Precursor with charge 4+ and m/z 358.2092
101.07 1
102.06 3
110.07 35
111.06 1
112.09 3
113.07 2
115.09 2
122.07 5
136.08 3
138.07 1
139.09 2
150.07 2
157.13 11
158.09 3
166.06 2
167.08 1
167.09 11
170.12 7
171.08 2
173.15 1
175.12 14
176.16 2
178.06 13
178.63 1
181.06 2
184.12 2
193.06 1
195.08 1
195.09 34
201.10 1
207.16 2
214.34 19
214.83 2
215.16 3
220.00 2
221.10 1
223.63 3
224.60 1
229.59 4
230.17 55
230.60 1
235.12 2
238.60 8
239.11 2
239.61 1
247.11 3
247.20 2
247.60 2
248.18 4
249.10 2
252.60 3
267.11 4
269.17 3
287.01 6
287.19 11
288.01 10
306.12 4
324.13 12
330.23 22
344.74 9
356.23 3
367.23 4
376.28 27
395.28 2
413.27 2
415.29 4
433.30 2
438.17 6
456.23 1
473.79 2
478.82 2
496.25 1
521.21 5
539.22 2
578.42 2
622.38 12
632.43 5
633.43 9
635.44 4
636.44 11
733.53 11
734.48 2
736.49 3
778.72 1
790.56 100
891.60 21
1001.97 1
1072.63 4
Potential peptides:
1. GHENTTGK[TMT6plex]K[TMT6plex], probability 99%
Elemental formula: C55[13C]8H106N16[15N]2O19; Monoisotopic mass: 1428.8091 Da; Mass error: -1.0 ppm; Share of listed intensity explained: 54%; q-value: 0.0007; Species: Homo sapiens; Neutral mass: 1428.808 Da; Residues whose order the peaks leave open: G1-H2
What each peak is: y3 (790.56); whole tag (230.17); Imm-H (110.07); b2 (195.09); y1 (376.28); y4 (891.60); b3 (324.13); a2 (167.09); y2 (733.53); b4 (438.17); b5-H2O (521.21); b3-H2O (306.12); int. HE (267.11); int. GK[TMT6plex] (415.29); Imm-E (102.06); int. HE-CO (239.11); b5 (539.22); int. HE-H2O (249.10)

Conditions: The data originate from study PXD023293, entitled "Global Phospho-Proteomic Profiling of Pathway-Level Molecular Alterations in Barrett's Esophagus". The sample was obtained from Homo sapiens. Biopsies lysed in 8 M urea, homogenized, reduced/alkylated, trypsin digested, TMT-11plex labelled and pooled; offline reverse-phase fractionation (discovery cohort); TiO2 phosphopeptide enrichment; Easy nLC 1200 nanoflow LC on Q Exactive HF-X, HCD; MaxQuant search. Conditions of this sample: material: esophageal biopsy; multiplexed: Barrett's esophagus, paired adjacent normal and non-Barrett's control biopsies. The protease here was trypsin. Instrument for these spectra: Q Exactive HF-X. Note that fragments of known charge are reported as if singly charged.